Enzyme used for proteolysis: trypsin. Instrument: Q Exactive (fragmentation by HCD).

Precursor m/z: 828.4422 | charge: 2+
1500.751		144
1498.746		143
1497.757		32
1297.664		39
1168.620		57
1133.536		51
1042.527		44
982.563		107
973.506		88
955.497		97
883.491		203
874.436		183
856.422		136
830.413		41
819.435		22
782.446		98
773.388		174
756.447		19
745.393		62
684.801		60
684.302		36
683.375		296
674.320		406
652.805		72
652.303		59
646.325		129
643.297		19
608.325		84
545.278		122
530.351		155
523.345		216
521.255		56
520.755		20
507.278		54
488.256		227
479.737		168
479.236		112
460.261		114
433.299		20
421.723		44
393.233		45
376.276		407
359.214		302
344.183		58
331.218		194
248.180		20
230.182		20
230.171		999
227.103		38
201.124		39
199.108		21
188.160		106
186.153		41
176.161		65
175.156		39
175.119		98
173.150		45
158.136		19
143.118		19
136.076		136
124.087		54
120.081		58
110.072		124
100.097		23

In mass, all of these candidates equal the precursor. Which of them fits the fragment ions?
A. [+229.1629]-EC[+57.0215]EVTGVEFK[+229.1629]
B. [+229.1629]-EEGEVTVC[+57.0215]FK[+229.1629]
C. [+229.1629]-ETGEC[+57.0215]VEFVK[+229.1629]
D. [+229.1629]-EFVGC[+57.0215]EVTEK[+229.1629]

Answer: B
Matched b and y fragment ions: 5 for A, 16 for B, 5 for C and 3 for D.

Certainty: firm
Ions assigned:
| m/z | ion |
|---|---|
| 376.276 | y1 |
| 523.345 | y2 |
| 683.375 | y3 |
| 782.446 | y4 |
| 883.491 | y5 |
| 982.563 | y6 |
| 1168.620 | y8 |
| 1297.664 | y9 |
| 359.214 | b1 |
| 488.256 | b2 |
| 545.278 | b3 |
| 674.320 | b4 |
| 773.388 | b5 |
| 874.436 | b6 |
| 973.506 | b7 |
| 1133.536 | b8 |
| 856.422 | b6-H2O |
| 955.497 | b7-H2O |
| 331.218 | a1 |
| 460.261 | a2 |
| 646.325 | a4 |
| 745.393 | a5 |
| 819.435 | p-H2O++ |
| 201.124 | internal-VT |
| 120.081 | immonium F |
| 230.171 | intact tag |